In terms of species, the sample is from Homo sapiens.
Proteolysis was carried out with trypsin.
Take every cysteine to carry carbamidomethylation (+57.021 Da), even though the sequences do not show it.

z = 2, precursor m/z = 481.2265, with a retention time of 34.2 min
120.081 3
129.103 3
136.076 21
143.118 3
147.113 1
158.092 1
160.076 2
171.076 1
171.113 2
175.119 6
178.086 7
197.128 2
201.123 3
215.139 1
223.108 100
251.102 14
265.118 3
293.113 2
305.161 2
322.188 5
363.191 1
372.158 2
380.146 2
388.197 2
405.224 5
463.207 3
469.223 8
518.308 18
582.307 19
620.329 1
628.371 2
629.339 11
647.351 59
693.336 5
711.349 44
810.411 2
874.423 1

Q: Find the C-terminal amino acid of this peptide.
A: R = arginine.

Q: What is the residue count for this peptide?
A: It has 7 residues.

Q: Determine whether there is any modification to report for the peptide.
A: Yes, it bears oxidation on M5.

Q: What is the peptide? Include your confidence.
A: SYEIM[Oxidation]FR (99%)

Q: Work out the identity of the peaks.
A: 175.119 y1, 322.188 y2, 469.223 y3, 582.307 y4, 711.349 y5, 251.102 b2, 380.146 b3, 158.092 y1-NH3, 305.161 y2-NH3, 405.224 y3-CH4SO, 518.308 y4-CH4SO, 647.351 y5-CH4SO, 693.336 y5-H2O, 810.411 y6-CH4SO, 223.108 a2, 265.118 int(YE-CO), 293.113 int(YE), 120.081 F immonium, 136.076 Y immonium

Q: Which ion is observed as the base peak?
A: m/z: 223.108 | Ion: a2 | Description: the first 2 residues (SY), charge 1+, minus CO

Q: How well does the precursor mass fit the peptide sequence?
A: Against the calculated m/z of 481.2260, the error is +1.0 ppm.